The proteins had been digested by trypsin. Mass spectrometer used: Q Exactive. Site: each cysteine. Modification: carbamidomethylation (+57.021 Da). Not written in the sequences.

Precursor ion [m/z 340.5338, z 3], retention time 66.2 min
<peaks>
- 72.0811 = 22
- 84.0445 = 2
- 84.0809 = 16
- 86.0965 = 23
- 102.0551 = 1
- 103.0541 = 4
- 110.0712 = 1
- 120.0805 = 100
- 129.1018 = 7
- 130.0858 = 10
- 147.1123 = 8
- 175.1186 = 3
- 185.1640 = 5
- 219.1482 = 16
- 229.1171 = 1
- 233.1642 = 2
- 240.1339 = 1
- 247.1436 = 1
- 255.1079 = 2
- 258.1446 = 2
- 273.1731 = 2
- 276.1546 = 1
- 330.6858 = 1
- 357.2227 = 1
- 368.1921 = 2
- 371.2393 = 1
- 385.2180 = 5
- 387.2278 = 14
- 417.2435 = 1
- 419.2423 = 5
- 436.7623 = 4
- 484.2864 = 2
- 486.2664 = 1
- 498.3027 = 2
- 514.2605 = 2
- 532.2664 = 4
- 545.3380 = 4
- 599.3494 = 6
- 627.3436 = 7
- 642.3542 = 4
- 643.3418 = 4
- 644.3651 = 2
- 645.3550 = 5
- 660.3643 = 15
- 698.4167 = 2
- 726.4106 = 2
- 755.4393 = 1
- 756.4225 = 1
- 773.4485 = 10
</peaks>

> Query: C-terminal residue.
Lysine, K.

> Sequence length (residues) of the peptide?
8 residues.

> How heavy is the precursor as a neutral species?
1018.580 Da, calculated as (m/z − 1.00728) × 3.

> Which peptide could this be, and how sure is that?
FVLDRLEK
Confidence: almost certain

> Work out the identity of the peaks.
Imm-V = 72.0811, Imm-E-18 = 84.0445, Imm-K-17 = 84.0809, Imm-L/I = 86.0965, Imm-E = 102.0551, Imm-F = 120.0805, y1-18 = 129.1018, y1-17 = 130.0858, y1 = 147.1123, a2 = 219.1482, internal-LD = 229.1171, b2 = 247.1436, y2-18 = 258.1446, y4^2+ = 273.1731, y2 = 276.1546, y5^2+ = 330.6858, internal-LDR = 385.2180, y6^2+ = 387.2278, y7^2+ = 436.7623, internal-VLDR = 484.2864, internal-LDRL = 498.3027, internal-DRLE = 514.2605, y4 = 545.3380, y5-18 = 642.3542, y5-17 = 643.3418, y5 = 660.3643, y6-18 = 755.4393, y6-17 = 756.4225, y6 = 773.4485

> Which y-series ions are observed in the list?
y1, y2, y4, y5, y6 and y7.

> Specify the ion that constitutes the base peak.
m/z 120.0805 represents Imm-F, namely the immonium ion of phenylalanine.